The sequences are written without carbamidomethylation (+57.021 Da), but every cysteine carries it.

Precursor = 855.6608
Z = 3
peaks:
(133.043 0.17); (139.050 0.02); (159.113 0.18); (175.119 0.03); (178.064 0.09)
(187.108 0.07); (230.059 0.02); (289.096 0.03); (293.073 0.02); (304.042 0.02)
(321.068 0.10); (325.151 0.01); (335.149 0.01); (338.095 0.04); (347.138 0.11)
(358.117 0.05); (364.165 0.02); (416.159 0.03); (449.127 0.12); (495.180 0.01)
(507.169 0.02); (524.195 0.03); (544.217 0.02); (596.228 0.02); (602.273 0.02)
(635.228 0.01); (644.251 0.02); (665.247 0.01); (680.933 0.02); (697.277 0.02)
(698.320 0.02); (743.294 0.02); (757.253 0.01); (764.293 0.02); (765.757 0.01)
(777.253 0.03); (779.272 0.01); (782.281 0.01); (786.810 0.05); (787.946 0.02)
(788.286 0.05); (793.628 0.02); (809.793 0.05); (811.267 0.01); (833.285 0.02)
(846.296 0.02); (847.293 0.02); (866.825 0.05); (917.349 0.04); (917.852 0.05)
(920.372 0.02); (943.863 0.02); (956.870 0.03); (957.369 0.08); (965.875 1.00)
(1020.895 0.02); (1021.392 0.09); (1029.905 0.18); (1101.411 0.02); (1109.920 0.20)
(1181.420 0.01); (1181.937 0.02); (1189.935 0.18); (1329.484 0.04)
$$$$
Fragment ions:
175.119 → y(1) +R
335.149 → y(2) +C
495.180 → y(3) +C
596.228 → y(4) +T
697.277 → y(5) +T
1329.484 → y(10)
665.247 → y(10)²⁺
743.294 → y(11)²⁺ +R
786.810 → y(12)²⁺ +S
866.825 → y(13)²⁺ +C
917.349 → y(14)²⁺ +T
965.875 → y(15)²⁺ +P
1029.905 → y(16)²⁺ +Q
1109.920 → y(17)²⁺ +C
1189.935 → y(18)²⁺ +C
793.628 → y(18)³⁺
187.108 → b(2) +SV
347.138 → b(3) +C
507.169 → b(4) +C
635.228 → b(5) +Q
956.870 → y(15)-H2O²⁺
957.369 → y(15)-NH3²⁺
1020.895 → y(16)-H2O²⁺
1021.392 → y(16)-NH3²⁺
1101.411 → y(17)-NH3²⁺
1181.420 → y(18)-NH3²⁺
159.113 → a(2)
289.096 → internal CQ
293.073 → internal CC-CO
321.068 → internal CC
449.127 → internal CCQ
602.273 → internal PTCSR
133.043 → imm. C(cam)
917.852 → y(14)²⁺ isotope
Match: SVCCQPTCSRPSCCQTTCCR
Estimated probability: 99%
PTMs: only the fixed ones
Calculated mass: 2563.9575 Da
Intensity explained: 80%
Bond coverage: 14 of 19
From protein: Keratin-associated protein 4-9 (KRTAP4-9, Q9BYQ8)
Measured neutral mass: 2563.961 Da
Termini: one end was not made by the enzyme
Order not fixed by the main ion series: S1-V2, P11-Q15

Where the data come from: Taxonomy: Homo sapiens. Sample conditions: material: laser-microdissected glomeruli from FFPE kidney allograft biopsy. The peptides result from digestion with trypsin. The data come from Orbitrap Fusion Lumos.